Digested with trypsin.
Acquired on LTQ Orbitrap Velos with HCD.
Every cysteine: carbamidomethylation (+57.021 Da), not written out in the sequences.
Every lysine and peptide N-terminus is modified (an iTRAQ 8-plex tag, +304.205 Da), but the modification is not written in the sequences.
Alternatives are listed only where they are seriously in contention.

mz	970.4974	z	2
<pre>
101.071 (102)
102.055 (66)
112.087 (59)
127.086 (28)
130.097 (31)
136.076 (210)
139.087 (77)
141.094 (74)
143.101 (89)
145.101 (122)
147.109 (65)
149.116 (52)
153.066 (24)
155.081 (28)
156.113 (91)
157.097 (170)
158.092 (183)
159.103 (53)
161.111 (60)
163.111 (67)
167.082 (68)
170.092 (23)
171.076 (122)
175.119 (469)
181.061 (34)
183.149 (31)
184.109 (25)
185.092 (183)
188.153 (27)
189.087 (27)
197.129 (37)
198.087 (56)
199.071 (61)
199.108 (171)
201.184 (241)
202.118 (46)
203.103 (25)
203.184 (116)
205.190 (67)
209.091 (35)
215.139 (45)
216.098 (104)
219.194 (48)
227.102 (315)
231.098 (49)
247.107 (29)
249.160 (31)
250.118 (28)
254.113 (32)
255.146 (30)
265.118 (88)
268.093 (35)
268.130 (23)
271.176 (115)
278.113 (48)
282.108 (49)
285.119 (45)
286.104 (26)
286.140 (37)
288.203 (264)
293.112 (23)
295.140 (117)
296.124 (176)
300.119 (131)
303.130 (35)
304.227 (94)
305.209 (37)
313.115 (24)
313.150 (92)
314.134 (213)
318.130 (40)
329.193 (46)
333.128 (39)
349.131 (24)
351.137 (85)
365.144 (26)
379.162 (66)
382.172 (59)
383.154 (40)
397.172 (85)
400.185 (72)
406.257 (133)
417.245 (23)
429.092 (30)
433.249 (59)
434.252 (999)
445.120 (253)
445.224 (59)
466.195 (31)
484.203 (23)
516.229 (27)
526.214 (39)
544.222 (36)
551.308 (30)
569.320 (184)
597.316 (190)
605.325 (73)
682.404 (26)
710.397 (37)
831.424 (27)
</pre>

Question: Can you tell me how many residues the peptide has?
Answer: 14 residues in total.

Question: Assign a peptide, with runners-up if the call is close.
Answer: EYLPSQSPESTELR
Certainty: very strong

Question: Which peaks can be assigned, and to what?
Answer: y1 = 175.119, y2 = 288.203, y3 = 417.245, y5 = 605.325, y7 = 831.424, b1 = 434.252, b2 = 597.316, b3 = 710.397, y1-NH3 = 158.092, y2-NH3 = 271.176, a1 = 406.257, a2 = 569.320, a3 = 682.404, internal-SQS-H2O = 285.119, internal-PSQ-H2O = 295.140, internal-SPE-H2O = 296.124, internal-EST-H2O = 300.119, internal-SQS = 303.130, internal-PSQ = 313.150, internal-SPE = 314.134, internal-EST = 318.130, internal-PSQS = 400.185, internal-PESTE = 544.222, Q immonium = 101.071, E immonium = 102.055, R-NH3 immonium = 112.087, Y immonium = 136.076, tag ion = 305.209

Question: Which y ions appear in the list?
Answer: y1, y2, y3, y5 and y7.

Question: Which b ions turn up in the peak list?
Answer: b1, b2 and b3.

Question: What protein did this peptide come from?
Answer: Nesprin-2 (Syne2, A0A8I5ZNW6, Rattus norvegicus), residues 6639 to 6652; it is shared, with other genes numbering 1.